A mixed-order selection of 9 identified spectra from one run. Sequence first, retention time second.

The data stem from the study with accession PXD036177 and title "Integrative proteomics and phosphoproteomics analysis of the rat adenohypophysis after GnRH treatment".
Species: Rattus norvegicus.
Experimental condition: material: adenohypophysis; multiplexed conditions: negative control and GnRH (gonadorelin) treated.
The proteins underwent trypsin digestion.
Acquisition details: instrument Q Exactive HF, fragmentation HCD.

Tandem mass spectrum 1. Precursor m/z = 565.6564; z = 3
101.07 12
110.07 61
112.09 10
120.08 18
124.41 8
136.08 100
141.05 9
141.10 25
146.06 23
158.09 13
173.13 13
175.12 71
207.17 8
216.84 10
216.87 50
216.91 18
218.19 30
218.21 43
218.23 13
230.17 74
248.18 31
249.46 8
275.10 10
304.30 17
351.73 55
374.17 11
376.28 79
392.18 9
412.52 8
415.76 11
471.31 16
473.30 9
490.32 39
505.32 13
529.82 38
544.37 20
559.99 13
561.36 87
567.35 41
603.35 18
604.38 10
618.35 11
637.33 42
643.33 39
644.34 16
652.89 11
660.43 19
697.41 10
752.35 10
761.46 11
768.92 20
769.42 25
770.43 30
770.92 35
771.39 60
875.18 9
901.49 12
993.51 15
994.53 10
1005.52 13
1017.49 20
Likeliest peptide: [TMT6plex]-K[TMT6plex]DQLDFVSER
Match confidence: confident
Peak identities: immonium Q (101.07); immonium R-17 (112.09); immonium F (120.08); y1-17 (158.09); y1 (175.12); tag ion (230.17); b2^2 (351.73); y3-17 (374.17); b3^2 (415.76); b5^2 (529.82); p-17^3 (559.99); b6^2 (603.35); y5 (637.33); b7^2 (652.89); y6 (752.35); y8 (993.51)
Elution time: 32.2 minutes

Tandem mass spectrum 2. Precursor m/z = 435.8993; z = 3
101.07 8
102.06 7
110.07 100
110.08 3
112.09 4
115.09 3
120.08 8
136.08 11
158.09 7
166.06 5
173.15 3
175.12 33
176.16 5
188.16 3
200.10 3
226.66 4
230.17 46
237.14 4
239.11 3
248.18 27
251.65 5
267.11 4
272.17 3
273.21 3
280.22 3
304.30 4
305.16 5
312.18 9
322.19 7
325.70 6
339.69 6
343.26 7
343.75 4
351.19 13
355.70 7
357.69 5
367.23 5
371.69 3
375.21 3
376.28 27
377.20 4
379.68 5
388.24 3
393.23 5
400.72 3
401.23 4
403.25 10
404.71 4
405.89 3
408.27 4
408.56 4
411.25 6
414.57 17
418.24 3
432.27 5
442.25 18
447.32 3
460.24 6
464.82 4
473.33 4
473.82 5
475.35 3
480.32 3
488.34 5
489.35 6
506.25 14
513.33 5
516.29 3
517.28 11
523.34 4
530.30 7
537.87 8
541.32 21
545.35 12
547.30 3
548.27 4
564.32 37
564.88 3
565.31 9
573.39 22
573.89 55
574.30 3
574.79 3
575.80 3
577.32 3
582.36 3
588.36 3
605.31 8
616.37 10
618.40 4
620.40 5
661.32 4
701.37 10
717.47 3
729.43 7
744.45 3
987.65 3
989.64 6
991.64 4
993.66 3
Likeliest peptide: [TMT6plex]-M[Oxidation]EVHELFR
Match confidence: confident
Peak identities: immonium E (102.06); immonium H (110.07); immonium R-17 (112.09); immonium F (120.08); y1-17 (158.09); y1 (175.12); tag ion (230.17); y2-17 (305.16); y2 (322.19); y5^2 (351.19); b4^2 (371.69); b1 (377.20); y6^2 (400.72); p-64^3 (414.57); y3-17 (418.24); b2-64 (442.25); b2 (506.25); b3-64 (541.32); y4 (564.32); a3 (577.32); b3 (605.31); y5 (701.37)
Elution time: 26.0 minutes

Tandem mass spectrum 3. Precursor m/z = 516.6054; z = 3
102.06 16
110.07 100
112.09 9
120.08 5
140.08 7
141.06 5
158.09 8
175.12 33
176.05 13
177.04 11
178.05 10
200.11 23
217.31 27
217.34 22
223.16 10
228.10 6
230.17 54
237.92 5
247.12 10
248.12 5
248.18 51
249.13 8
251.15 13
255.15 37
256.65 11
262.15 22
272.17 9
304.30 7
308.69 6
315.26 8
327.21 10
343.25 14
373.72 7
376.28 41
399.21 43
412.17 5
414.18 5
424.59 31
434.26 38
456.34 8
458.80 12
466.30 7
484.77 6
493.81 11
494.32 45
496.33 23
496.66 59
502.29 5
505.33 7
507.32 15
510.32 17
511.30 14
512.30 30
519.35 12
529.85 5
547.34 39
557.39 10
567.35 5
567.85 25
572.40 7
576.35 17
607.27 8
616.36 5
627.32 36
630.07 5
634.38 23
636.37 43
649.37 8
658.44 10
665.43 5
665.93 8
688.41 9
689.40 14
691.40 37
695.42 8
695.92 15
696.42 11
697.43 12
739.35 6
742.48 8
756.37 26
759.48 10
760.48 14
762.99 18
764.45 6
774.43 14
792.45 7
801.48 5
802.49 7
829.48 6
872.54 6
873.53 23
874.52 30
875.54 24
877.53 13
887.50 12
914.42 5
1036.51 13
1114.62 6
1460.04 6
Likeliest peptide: [TMT6plex]-FGLSGTEDIHSR
Match confidence: confident
Peak identities: immonium E (102.06); immonium H (110.07); immonium R-17 (112.09); immonium F (120.08); y1-17 (158.09); y1 (175.12); y3^2 (200.11); tag ion (230.17); y4^2 (256.65); y2 (262.15); y3 (399.21); b2 (434.26); y4 (512.30); a3 (519.35); b3 (547.34); y5 (627.32); b4 (634.38); b5 (691.40); y6 (756.37); a6 (764.45); b6 (792.45); b8 (1036.51)
Elution time: 28.7 minutes

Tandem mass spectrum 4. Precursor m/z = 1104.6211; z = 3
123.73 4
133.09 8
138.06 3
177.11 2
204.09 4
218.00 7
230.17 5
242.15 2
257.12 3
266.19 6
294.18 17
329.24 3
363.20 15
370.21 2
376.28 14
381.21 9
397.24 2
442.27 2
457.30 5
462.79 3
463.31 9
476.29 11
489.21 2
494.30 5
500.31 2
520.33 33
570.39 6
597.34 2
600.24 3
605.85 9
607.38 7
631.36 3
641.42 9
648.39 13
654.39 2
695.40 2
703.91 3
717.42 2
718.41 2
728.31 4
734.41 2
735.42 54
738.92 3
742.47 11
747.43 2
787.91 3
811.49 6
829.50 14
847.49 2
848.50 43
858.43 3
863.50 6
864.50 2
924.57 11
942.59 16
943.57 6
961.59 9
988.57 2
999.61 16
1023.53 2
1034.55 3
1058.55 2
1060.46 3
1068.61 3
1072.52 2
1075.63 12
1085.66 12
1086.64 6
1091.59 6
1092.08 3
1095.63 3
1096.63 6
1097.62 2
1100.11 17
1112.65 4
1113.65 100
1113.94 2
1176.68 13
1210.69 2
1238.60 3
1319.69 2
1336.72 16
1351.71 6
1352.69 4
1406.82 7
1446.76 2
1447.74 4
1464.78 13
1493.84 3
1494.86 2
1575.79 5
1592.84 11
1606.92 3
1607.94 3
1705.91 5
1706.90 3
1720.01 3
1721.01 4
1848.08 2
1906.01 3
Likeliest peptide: [TMT6plex]-VQLATSIGNPPVSLLQQC[Carbamidomethyl]TNILSQGSK[TMT6plex]
Match confidence: confident
Peak identities: tag ion (230.17); internal QL (242.15); internal QQ (257.12); internal PPV (294.18); b1 (329.24); internal LQQ (370.21); y1 (376.28); internal PPVS (381.21); internal PVSL (397.24); internal SLLQ (442.27); b2 (457.30); y2 (463.31); internal C[Carbamidomethyl]TNI (489.21); internal PPVSL (494.30); y3 (520.33); b3 (570.39); internal PPVSLL (607.38); y4-17 (631.36); b4 (641.42); y4 (648.39); y5-18 (717.42); y5 (735.42); b5 (742.47); y12-18^2 (787.91); b6-18 (811.49); b6 (829.50); y6 (848.50); b7-18 (924.57); b7 (942.59); y7-18 (943.57); y7 (961.59); b8 (999.61); y8 (1075.63); y18-17^2 (1091.59); b9-18 (1095.63); b9-17 (1096.63); y18^2 (1100.11); b9 (1113.65); y9 (1176.68); b10 (1210.69); y10-17 (1319.69); y10 (1336.72); b12 (1406.82); y11-18 (1446.76); y11-17 (1447.74); y11 (1464.78); b13 (1493.84); y12-17 (1575.79); y12 (1592.84); b14 (1606.92); b14 13C (1607.94); y13 (1705.91); b15 (1720.01); b15 13C (1721.01); b16 (1848.08); y15 (1906.01)
Elution time: 50.8 minutes

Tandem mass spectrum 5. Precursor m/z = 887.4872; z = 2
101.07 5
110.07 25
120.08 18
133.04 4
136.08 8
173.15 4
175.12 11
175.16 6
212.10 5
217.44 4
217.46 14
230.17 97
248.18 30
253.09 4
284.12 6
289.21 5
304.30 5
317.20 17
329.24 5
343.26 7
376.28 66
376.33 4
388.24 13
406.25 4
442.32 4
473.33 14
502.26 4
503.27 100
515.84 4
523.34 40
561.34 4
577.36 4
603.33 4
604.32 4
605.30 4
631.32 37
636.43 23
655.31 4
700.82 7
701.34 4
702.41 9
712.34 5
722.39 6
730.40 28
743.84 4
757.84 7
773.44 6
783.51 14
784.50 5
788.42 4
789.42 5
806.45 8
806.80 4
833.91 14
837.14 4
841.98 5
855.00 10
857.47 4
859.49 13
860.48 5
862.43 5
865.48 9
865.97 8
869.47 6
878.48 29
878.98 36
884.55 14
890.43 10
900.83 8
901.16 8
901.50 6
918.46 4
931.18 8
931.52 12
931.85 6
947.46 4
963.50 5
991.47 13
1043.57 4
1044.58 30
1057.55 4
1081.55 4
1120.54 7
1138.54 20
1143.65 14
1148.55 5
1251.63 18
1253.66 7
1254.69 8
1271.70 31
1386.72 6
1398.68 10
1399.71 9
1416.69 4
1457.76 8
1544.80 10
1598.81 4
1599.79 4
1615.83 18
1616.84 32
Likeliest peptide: [TMT6plex]-SADQVC[Carbamidomethyl]TFLFK[TMT6plex]
Match confidence: confident
Peak identities: immonium Q (101.07); immonium F (120.08); immonium C(cam) (133.04); tag ion (230.17); a1 (289.21); b1 (317.20); y1 (376.28); b2 (388.24); b3 (503.27); y2 (523.34); a4 (603.33); b4 (631.32); y3 (636.43); b5 (730.40); y4 (783.51); a6 (862.43); p-18^2 (878.48); p-17^2 (878.98); y5 (884.55); b6 (890.43); b7 (991.47); y6 (1044.58); b8-18 (1120.54); b8 (1138.54); y7 (1143.65); b9 (1251.63); y8 (1271.70); y9 (1386.72); b10 (1398.68); y10 (1457.76)
Elution time: 47.7 minutes

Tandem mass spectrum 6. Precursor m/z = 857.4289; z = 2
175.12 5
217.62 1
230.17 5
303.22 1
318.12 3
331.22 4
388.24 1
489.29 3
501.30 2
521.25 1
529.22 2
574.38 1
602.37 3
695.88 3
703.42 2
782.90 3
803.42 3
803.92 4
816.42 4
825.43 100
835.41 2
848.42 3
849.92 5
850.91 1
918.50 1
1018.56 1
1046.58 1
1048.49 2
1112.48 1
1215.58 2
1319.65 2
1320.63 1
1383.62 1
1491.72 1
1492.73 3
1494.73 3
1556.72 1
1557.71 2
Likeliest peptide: [TMT6plex]-TGTLTTNQM[Oxidation]SVC[Carbamidomethyl]R
Match confidence: confident
Peak identities: y1 (175.12); tag ion (230.17); a1 (303.22); y2-17 (318.12); b1 (331.22); b2 (388.24); b3 (489.29); y4 (521.25); a4 (574.38); b4 (602.37); b5 (703.42); p-64^2 (825.43); p-18^2 (848.42); b7 (918.50); b8 (1046.58); y9-64 (1048.49); y9 (1112.48); y12 (1383.62)
Elution time: 18.4 minutes

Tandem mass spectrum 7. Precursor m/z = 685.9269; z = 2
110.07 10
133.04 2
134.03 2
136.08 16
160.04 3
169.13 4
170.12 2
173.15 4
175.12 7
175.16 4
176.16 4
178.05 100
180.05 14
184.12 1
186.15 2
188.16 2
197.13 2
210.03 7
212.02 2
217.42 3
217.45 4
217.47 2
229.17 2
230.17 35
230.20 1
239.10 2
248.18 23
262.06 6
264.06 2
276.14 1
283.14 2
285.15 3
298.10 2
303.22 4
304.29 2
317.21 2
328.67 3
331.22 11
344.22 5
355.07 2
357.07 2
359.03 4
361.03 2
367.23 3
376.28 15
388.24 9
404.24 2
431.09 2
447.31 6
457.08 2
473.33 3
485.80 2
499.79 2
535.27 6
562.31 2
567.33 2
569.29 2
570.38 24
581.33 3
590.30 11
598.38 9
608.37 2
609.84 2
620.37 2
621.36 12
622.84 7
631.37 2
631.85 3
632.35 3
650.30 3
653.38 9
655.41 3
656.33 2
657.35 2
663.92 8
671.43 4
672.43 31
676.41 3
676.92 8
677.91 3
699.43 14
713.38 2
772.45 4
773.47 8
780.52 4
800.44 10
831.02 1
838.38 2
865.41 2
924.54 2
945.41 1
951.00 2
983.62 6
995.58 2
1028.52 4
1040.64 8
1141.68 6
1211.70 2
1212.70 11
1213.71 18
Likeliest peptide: [TMT6plex]-TGPITPQAK[TMT6plex]
Match confidence: confident
Peak identities: tag ion (230.17); a1 (303.22); b1 (331.22); y1 (376.28); b2 (388.24); y2 (447.31); b4 (598.38); y4-17 (655.41); a5 (671.43); y4 (672.43); p-18^2 (676.92); b5 (699.43); y5 (773.47); b7 (924.54); y7 (983.62); b8 (995.58); y8 (1040.64)
Likely interfering peptide: [TMT6plex]-SSGEPLPPK[TMT6plex] (2+, m/z 685.41): b2 (404.24); y3 (570.38); b4 (590.30); y5 (780.52); b6 (800.44)
Elution time: 25.2 minutes

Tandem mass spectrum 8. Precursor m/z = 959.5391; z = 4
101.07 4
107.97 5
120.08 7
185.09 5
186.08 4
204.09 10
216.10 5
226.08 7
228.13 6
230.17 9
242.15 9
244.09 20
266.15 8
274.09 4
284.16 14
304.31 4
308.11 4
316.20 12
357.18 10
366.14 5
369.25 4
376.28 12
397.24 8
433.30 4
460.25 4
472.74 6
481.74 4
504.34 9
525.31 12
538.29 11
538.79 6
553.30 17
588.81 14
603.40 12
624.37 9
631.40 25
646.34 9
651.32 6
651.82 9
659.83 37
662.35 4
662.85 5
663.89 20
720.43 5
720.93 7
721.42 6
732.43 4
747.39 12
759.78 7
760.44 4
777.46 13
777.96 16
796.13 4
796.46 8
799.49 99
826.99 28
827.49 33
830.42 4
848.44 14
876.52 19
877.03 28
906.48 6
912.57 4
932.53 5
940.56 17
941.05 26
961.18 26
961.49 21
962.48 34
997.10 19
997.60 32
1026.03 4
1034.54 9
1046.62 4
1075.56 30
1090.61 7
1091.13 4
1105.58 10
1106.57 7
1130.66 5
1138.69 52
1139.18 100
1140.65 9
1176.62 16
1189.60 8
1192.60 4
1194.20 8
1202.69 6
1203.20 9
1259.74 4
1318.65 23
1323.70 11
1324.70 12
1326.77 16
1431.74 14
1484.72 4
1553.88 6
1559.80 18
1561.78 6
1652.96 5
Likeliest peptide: [TMT6plex]-ETWTTNINEIQPSVLQVVNLPIVERPVC[Carbamidomethyl]K[TMT6plex]
Match confidence: confident
Peak identities: immonium Q (101.07); tag ion (230.17); internal PSV-18 (266.15); internal PSV (284.16); internal INE (357.18); y1 (376.28); internal PSVL (397.24); b2 (460.25); internal PSVLQ (525.31); internal PSVLQV (624.37); b3 (646.34); y9^2 (663.89); y10^2 (720.43); y10^2 13C (720.93); y4 (732.43); b4 (747.39); y11^2 (777.46); y11^2 13C (777.96); y12^2 (826.99); y12^2 13C (827.49); b5-18 (830.42); b5 (848.44); y13^2 (876.52); y13^2 13C (877.03); y14^2 (940.56); b6 (962.48); y15^2 (997.10); y15^2 13C (997.60); y16^2 (1046.62); b7 (1075.56); y18^2 (1138.69); b8 (1189.60); y19-17^2 (1194.20); y19^2 (1202.69); y19^2 13C (1203.20); b9 (1318.65); y9 (1326.77); b10 (1431.74); y11 (1553.88); b11 (1559.80); y12 (1652.96)
Elution time: 52.5 minutes

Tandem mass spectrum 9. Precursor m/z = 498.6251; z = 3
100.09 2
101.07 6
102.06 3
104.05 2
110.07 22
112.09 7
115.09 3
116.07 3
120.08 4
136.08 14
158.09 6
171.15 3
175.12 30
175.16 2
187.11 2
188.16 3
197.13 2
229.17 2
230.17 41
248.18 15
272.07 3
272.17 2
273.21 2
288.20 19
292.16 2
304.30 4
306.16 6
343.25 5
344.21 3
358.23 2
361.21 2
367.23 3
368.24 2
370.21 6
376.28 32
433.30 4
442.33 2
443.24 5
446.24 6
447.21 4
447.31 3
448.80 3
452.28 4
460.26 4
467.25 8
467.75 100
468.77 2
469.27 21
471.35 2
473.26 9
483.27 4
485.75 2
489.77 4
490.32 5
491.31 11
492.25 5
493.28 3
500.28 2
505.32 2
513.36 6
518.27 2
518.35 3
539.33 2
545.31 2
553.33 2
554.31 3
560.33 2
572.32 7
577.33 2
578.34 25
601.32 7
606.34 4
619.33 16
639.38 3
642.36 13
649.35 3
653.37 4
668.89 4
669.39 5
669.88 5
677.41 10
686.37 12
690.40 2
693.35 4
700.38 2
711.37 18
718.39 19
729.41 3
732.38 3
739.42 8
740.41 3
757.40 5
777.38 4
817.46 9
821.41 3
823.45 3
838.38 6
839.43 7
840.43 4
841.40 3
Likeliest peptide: [TMT6plex]-NSSTVVVSDK[TMT6plex]
Match confidence: confident
Peak identities: tag ion (230.17); b1 (344.21); y1 (376.28); b3 (518.27); y3 (578.34); b4-18 (601.32); b4 (619.33); y4 (677.41); a5 (690.40); b5-18 (700.38); b5 (718.39); b6 (817.46)
Elution time: 23.1 minutes